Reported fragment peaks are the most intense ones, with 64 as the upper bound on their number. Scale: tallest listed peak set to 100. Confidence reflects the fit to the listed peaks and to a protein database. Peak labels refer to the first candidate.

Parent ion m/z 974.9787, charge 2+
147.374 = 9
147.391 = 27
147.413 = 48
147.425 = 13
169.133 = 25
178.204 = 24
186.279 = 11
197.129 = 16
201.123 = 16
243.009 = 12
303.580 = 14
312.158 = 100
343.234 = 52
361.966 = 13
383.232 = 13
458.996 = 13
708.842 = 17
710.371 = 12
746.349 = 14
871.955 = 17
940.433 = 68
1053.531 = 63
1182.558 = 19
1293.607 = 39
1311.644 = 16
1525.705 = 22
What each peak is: a_2 = 201.123; y_3 = 343.234; y_6 = 710.371; y_8 = 940.433; y_9 = 1053.531; y_10 = 1182.558; y_11-NH3 = 1293.607
Peptide call: DIPVDVQEIN[+0.9840]DTEHPVK (prob. 85%)
Modified residues: deamidation on N10; Formula: C84H133N21O32; Cleavages seen: 5 of 16; Protein: Plexin domain-containing protein 2 (LOC113503654, A0A7E5WMB2); Species: Trichoplusia ni; Precursor neutral mass: 1947.943 Da; Order taken from the database: D1-Q7, N10-D11, T12-H14, P15-K17

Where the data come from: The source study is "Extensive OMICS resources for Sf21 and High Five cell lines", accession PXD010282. The study's record names Spodoptera frugiperda and Trichoplusia ni. Recorded for this sample: strain: High Five; material: cells; extract: tryptic peptides, high pH reversed-phase prefractionated; method: MaxQuant Andromeda peak list, HCD FTMS. Enzyme used for proteolysis: trypsin. Fragment m/z values are singly charged equivalents where a charge could be assigned, and as recorded otherwise.